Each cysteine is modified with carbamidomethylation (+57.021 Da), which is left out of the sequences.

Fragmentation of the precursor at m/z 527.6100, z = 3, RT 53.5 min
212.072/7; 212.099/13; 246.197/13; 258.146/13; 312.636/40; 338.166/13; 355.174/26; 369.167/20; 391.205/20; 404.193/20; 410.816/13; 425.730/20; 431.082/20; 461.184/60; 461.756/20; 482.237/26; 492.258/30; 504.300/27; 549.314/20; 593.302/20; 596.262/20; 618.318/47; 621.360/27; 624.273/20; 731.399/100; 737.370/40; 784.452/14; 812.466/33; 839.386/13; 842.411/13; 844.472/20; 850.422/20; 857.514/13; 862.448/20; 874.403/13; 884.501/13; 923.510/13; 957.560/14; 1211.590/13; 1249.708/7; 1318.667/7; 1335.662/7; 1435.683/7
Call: HGEHYLLLNLSER
Assignment confidence: fairly high, 90%
PTMs: none
Formula: C70H109N21O21
Calculated mass: 1579.8107 Da
Cleavages seen: 5 of 12
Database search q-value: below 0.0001
Neutral mass: 1579.808 Da
Assigned peaks: b(5)++ (312.636); b(6)++ (369.167); b(4) (461.184); y(5) (618.318); y(6) (731.399); y(7) (844.472); b(7) (850.422); y(8) (957.560)

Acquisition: Sample organism: Oncorhynchus mykiss. The sample: material: posterior intestinal mucosa; treatment: mock exposure (sterile tryptic soya broth); time: 3 days post exposure; extract: FASP tryptic digest. The digest was prepared with trypsin. Run on TripleTOF 5600.